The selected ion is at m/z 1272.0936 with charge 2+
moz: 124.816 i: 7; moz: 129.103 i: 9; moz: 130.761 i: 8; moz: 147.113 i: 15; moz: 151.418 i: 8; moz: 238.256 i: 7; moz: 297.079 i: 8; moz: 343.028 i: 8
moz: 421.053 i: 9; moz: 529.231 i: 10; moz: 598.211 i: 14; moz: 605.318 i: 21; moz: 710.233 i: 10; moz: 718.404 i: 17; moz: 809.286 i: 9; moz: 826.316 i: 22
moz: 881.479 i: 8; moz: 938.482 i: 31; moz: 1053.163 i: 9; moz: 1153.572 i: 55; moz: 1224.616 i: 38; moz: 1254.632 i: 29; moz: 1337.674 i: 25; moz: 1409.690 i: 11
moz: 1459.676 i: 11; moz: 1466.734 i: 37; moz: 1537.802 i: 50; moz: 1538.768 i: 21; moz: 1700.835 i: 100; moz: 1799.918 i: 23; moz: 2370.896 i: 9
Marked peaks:
147.113	y1
605.318	y5
718.404	y6
938.482	y8
1153.572	y10
1224.616	y11
1337.674	y12
1466.734	y13
1537.802	y14
1700.835	y15
1799.918	y16
129.103	y1-H2O
598.211	b6-NH3
826.316	b8-NH3
Suggested sequence: ANENGEEVYAELASQGYITDEIK
How sure: very strong, 99%
Molecular formula: C109H167N27O43
Monoisotopic mass: 2542.1711 Da
Error: +0.6 ppm
Bonds covered: 11 of 22
Protein match: Putative NAD(P)H nitroreductase YodC (yodC, P81102)
Position in protein: 86-108
Protein's organism: Bacillus subtilis
Precursor neutral mass: 2542.173 Da
Order not shown by the fragments: A1-E7, S14-Q15, G16-Y17, T19-I22

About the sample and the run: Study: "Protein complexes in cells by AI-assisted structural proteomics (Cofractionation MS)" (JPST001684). Organism(s): Bacillus subtilis subsp. subtilis str. 168. The sample: strain: 168. Proteolytic enzyme: trypsin. The mass spectrometer used for acquisition was Q Exactive.